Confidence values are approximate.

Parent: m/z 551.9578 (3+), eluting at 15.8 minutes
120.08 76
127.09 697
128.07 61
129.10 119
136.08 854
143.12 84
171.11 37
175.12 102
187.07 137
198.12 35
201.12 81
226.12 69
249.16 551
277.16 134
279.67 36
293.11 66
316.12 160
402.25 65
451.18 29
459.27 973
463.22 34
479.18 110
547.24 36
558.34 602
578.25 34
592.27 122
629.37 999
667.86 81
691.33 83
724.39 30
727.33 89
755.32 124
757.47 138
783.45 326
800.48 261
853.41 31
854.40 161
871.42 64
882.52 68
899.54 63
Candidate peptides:
- YLGEEYVK[+43.0058]AVGNLR [0.99]
Modified residues: carbamylation on K8; Molecular formula: C74H116N20O23; Precursor error: -0.4 ppm; Matched intensity: 79%; Protein match: Serotransferrin (TF, P02787); Residues: 669-682; Protein's organism: Homo sapiens; Precursor neutral mass: 1652.852 Da; Residues whose order the peaks leave open: Y1-L2, G3-E4, N12-L13
Annotation:
120.08 76 ?
127.09 697 ?
128.07 61 ?
129.10 119 ?
136.08 854 immonium Y
143.12 84 int(LG-CO)
171.11 37 int(LG)
175.12 102 y1
187.07 137 int(GE)
198.12 35 ?
201.12 81 ?
226.12 69 ?
249.16 551 a2
277.16 134 b2
279.67 36 y5²⁺
293.11 66 int(EY)
316.12 160 int(GEE)
402.25 65 y3
451.18 29 ?
459.27 973 y4
463.22 34 b4
479.18 110 int(GEEY)
547.24 36 ?
558.34 602 y5
578.25 34 ?
592.27 122 b5
629.37 999 y6
667.86 81 ?
691.33 83 ?
724.39 30 ?
727.33 89 a6
755.32 124 b6
757.47 138 ?
783.45 326 y7-NH3
800.48 261 y7
853.41 31 ?
854.40 161 b7
871.42 64 ?
882.52 68 y8-NH3
899.54 63 y8

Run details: Source organism: Homo sapiens. Enzymatic digestion was performed using trypsin. Fragmentation technique: HCD.